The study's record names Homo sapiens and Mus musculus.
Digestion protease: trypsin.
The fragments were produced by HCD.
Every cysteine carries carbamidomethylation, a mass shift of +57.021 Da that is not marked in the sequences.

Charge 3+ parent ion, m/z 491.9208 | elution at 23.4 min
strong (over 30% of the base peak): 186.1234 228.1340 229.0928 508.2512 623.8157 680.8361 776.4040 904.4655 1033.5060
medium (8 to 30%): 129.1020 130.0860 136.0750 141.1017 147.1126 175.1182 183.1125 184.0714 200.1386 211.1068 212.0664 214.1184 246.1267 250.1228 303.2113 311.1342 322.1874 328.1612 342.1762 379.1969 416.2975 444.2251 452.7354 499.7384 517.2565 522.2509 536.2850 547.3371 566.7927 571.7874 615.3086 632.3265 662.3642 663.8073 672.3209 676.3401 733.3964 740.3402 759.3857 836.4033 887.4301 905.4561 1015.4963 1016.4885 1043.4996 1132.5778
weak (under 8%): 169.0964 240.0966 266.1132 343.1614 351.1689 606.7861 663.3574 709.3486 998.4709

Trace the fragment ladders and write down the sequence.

The precursor sits at m/z 491.9208 with charge 3+, so the neutral mass is 1472.741 Da.

We read the y series from the C-terminus, starting from water plus a proton (19.018):
y1 147.1126: +128.0948 = K
y2 303.2113: +156.0987 = R
y3 416.2975: +113.0862 = L/I
y4 547.3371: +131.0396 = M
y5 662.3642: +115.0271 = D
y6 776.4040: +114.0398 = N
y7 904.4655: +128.0615 = Q
y8 1033.5060: +129.0405 = E
y9 1132.5778: +99.0718 = V
The last y ion falls 341.17 short of MH+, which corresponds to a gap, left open

b series read N-terminus first; origin at a proton (1.007):
b2 228.1340: +227.1267 = a gap consistent with A + R, or L/I + N, or Q + V
b3 342.1762: +114.0422 = N

From these steps alone: <227.1267>NVEQNDMLRK. Each L may be isoleucine.

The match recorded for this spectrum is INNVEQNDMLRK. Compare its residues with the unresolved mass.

IN accounts for the 227.1267 gap (calc. 227.127).
The peptide's calculated mass is 1472.741 Da.

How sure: confident, 99%
What each peak is: 129.1020 y1-H2O | 130.0860 y1-NH3 | 147.1126 y1 | 186.1234 int NV-CO | 200.1386 a2 | 211.1068 b2-NH3 | 214.1184 int NV | 228.1340 b2 | 229.0928 int NN | 303.2113 y2 | 328.1612 int NNV | 342.1762 b3 | 343.1614 int NVE | 416.2975 y3 | 444.2251 y7-NH3++ | 452.7354 y7++ | 508.2512 y8-H2O++ | 517.2565 y8++ | 547.3371 y4 | 566.7927 y9++ | 623.8157 y10++ | 662.3642 y5 | 672.3209 y11-NH3++ | 680.8361 y11++ | 759.3857 y6-NH3 | 776.4040 y6 | 887.4301 y7-NH3 | 904.4655 y7 | 1015.4963 y8-H2O | 1016.4885 y8-NH3 | 1033.5060 y8 | 1132.5778 y9